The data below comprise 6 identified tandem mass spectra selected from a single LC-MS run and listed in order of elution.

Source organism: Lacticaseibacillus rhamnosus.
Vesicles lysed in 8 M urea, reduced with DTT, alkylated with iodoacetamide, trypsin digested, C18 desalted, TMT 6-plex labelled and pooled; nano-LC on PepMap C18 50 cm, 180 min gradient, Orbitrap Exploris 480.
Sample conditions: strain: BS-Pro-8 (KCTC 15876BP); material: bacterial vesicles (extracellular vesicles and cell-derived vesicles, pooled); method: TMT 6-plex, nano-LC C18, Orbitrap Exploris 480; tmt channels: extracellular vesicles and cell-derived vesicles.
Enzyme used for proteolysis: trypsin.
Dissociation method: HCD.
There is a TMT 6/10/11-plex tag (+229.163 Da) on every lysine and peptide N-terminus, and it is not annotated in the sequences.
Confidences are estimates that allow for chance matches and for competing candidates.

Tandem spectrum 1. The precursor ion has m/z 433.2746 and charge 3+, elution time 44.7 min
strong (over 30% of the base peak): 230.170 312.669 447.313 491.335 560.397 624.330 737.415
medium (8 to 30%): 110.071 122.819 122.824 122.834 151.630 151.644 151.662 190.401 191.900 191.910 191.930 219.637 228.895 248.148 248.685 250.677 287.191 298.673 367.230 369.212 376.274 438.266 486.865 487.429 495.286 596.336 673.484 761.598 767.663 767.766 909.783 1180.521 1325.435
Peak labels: 376.27 = y1 +K; 560.40 = y3 +AL; 367.23 = b1 +H; 438.27 = b2 +A; 219.64 = b2 2+; 737.42 = b5 +VEA; 369.21 = b5 2+; 110.07 = imm(H); 230.17 = whole tag
Best match: HAVEAALK selected as M+1
P(correct): 85%
Runners-up: HAVEALAK selected as M+1, probability 5%

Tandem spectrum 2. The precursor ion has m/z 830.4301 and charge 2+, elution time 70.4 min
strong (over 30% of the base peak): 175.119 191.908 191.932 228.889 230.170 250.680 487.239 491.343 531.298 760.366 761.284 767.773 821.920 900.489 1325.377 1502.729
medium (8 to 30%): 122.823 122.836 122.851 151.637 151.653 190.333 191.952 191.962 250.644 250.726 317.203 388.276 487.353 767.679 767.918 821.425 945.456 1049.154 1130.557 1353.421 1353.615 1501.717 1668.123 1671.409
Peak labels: 175.12 = y1 +R; 900.49 = y9; 317.20 = b1 +S; 531.30 = b3 +VD; 760.37 = b5 +ND; 388.28 = a2; 821.43 = p-H2O 2+; 821.92 = p-NH3 2+; 230.17 = whole tag
Best match: SVDNDANVAALGER
P(correct): 85%

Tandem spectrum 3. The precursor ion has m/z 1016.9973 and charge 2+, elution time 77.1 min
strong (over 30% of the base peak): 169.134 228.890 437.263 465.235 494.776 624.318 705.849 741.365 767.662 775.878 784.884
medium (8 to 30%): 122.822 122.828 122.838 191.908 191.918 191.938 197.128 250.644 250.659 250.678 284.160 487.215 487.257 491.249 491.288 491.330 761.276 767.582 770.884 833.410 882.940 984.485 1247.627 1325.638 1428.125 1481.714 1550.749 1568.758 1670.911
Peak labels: 465.24 = y4; 1247.63 = b8; 624.32 = b8 2+; 705.85 = b9 2+ +Y; 1481.71 = b10 +A; 741.37 = b10 2+; 1568.76 = b11 +S; 784.88 = b11 2+; 833.41 = b12 2+ +P; 882.94 = b13 2+ +V; 1550.75 = b11-H2O; 775.88 = b11-H2O 2+; 169.13 = PV-CO internal; 197.13 = PV internal; 284.16 = SPV internal
Best match: GKNDDGSDYASPVSY
P(correct): 90%

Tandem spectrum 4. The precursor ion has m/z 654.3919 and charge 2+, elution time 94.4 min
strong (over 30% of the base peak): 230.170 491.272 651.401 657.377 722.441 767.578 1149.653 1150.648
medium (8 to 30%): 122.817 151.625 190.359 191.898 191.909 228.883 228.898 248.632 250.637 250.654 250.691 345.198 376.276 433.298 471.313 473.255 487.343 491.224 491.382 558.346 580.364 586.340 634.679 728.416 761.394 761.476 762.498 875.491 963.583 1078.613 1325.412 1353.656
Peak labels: 376.28 = y1 +K; 433.30 = y2 +G; 580.36 = y3 +F; 651.40 = y4 +A; 722.44 = y5 +A; 963.58 = y7 +QL; 345.20 = b1 +D; 473.26 = b2 +Q; 586.34 = b3 +L; 657.38 = b4 +A; 728.42 = b5 +A; 875.49 = b6 +F; 558.35 = a3; 230.17 = whole tag
Best match: DQLAAFGK
P(correct): 99%

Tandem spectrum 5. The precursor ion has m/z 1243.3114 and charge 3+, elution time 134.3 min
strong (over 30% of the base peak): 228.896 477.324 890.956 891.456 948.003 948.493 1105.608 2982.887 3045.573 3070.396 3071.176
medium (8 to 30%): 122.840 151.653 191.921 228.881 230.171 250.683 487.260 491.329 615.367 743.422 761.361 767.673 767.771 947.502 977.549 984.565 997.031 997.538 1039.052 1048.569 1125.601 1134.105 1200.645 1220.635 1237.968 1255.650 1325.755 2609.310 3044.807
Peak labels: 477.32 = y2 +TK; 977.55 = y7; 1105.61 = y9 +GA; 1220.64 = y10 +N(deam); 615.37 = b4; 743.42 = b5 +Q; 984.57 = b7 +QL; 1200.65 = b9 +TD; 890.96 = b14 2+; 947.50 = b15 2+ +L; 997.03 = b16 2+ +V; 1255.65 = y22-H2O 2+; 1039.05 = b17-NH3 2+; 230.17 = whole tag; 891.46 = b14 2+ isotope; 997.54 = b16 2+ isotope
Best match: SQGLQQLTDTLNHDLVTTANQN(deam)GAALNSDTK
P(correct): 90%

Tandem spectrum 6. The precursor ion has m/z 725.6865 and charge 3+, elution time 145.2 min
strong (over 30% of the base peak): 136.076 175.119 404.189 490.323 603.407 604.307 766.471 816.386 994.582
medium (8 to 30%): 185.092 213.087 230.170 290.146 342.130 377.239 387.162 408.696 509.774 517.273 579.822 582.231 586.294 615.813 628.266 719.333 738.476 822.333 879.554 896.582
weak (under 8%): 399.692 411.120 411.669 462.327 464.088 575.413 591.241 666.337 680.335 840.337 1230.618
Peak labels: 175.12 = y1 +R; 290.15 = y2 +D; 404.19 = y3 +N; 517.27 = y4 +I; 604.31 = y5 +S; 719.33 = y6 +D; 816.39 = y7 +P; 408.70 = y7 2+; 591.24 = y10 2+ +PD(al)E; 377.24 = b1 +F; 490.32 = b2 +L; 603.41 = b3 +L; 766.47 = b4 +Y; 879.55 = b5 +I; 994.58 = b6 +D; 1230.62 = b8 +PD(al); 387.16 = y3-NH3; 586.29 = y5-H2O; 399.69 = y7-H2O 2+; 582.23 = y10-H2O 2+; 462.33 = a2; 575.41 = a3; 738.48 = a4; 185.09 = DP-CO internal; 213.09 = DP internal; 342.13 = EPD internal; 136.08 = imm(Y); 230.17 = whole tag
Best match: FLLYIDPDEPDSINDR and an aluminium ion in place of three protons (+23.958 Da), position not fixed by the fragments
P(correct): 90%